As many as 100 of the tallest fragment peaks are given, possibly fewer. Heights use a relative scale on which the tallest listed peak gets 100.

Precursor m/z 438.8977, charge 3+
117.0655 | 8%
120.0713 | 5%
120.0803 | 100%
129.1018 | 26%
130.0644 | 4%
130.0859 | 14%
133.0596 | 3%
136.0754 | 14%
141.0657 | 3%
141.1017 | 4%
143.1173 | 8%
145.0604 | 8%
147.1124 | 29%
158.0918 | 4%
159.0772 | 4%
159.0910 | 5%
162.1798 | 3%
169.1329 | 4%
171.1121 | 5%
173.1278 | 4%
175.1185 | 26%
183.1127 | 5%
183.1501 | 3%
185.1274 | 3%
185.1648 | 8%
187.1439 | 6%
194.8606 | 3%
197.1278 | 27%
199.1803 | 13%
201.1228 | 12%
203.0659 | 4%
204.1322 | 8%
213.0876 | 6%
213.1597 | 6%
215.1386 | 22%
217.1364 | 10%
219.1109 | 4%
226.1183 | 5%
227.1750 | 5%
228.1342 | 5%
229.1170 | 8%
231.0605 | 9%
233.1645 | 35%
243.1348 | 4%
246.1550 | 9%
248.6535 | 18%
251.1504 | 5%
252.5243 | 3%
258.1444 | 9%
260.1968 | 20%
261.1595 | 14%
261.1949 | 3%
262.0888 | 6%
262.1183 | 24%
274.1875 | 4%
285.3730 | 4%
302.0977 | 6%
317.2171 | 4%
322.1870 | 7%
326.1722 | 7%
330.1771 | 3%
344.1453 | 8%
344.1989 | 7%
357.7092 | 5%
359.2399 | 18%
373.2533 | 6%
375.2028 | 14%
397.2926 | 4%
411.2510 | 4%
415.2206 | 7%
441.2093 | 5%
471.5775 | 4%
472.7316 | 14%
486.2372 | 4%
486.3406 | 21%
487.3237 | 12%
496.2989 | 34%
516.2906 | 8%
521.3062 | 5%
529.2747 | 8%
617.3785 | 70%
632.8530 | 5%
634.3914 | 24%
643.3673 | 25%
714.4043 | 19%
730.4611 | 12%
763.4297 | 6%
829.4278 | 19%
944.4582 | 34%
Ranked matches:
* SGLIDDAFHLAR [very high, 99%]
Elemental formula: C58H91N17O18; Precursor error: -1.2 ppm; Bonds covered: 10 of 11; Residues whose order the peaks leave open: S1-G2
Fragment annotation:
  117.0655 a2
  120.0803 Imm-F
  145.0604 b2
  158.0918 y1-NH3
  175.1185 y1
  246.1550 y2
  248.6535 y4^2
  258.1444 b3
  302.0977 int(DDA)
  322.1870 y5^2
  344.1453 int(IDD)
  357.7092 y6^2
  359.2399 y3
  415.2206 y7^2
  472.7316 y8^2
  496.2989 y4
  529.2747 y9^2
  643.3673 y5
  714.4043 y6
  829.4278 y7
  944.4582 y8

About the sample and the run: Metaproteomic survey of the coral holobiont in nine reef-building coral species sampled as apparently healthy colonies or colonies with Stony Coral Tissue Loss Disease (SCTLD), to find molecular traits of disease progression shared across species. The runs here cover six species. Sample conditions: organism: Dichocoenia stokesii; material: coral nubbin (tissue with skeleton). The proteins were cleaved with trypsin. Tandem mass spectra were obtained on Orbitrap Fusion Lumos.